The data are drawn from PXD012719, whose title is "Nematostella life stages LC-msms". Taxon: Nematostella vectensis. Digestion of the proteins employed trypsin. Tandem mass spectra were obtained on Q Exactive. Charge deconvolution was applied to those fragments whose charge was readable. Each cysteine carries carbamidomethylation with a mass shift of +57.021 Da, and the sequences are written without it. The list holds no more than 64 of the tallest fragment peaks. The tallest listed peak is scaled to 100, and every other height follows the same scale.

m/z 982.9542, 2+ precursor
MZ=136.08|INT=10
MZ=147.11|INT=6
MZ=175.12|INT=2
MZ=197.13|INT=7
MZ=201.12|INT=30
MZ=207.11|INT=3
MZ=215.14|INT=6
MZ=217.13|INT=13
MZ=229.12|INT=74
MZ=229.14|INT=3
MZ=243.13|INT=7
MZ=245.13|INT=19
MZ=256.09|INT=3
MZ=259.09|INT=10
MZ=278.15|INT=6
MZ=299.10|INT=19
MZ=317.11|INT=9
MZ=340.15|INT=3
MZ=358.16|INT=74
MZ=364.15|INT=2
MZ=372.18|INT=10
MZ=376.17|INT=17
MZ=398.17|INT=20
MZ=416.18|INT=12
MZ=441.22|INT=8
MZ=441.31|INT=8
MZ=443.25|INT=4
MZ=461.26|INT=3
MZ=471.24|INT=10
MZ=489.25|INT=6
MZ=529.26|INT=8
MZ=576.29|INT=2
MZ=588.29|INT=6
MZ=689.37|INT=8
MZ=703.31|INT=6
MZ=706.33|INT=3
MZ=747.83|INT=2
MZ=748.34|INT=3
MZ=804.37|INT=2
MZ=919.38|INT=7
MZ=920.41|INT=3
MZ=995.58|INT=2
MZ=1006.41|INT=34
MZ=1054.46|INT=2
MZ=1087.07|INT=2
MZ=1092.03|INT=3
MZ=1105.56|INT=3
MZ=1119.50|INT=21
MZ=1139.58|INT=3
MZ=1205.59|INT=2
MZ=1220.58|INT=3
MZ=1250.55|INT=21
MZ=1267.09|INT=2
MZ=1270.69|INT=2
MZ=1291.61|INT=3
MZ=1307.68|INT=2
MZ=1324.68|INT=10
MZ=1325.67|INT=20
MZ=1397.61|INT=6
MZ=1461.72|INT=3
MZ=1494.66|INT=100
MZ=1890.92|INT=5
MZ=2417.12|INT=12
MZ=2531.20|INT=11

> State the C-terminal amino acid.
Lysine, written K.

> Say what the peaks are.
147.11 → y1
278.15 → y2
441.22 → y3
588.29 → y4
703.31 → y5
919.38 → y7
1006.41 → y8
1119.50 → y9
1250.55 → y10
1397.61 → y11
1494.66 → y12
747.83 → y12(2+)
804.37 → y13(2+)
229.12 → b2
358.16 → b3
471.24 → b4
340.15 → b3-H2O
201.12 → a2
443.25 → a4
215.14 → int. EL-CO
217.13 → int. PF-CO
243.13 → int. EL
245.13 → int. PF
259.09 → int. EE
372.18 → int. EEL
376.17 → int. PFM
489.25 → int. LPFM
136.08 → immonium Y
748.34 → y12(2+) M+1

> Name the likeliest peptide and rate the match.
1. VEELPFMISSEDFYMK | 0.99

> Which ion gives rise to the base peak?
That's y12 at m/z 1494.66, in other words the last 12 residues (PFMISSEDFYMK), charge 1+.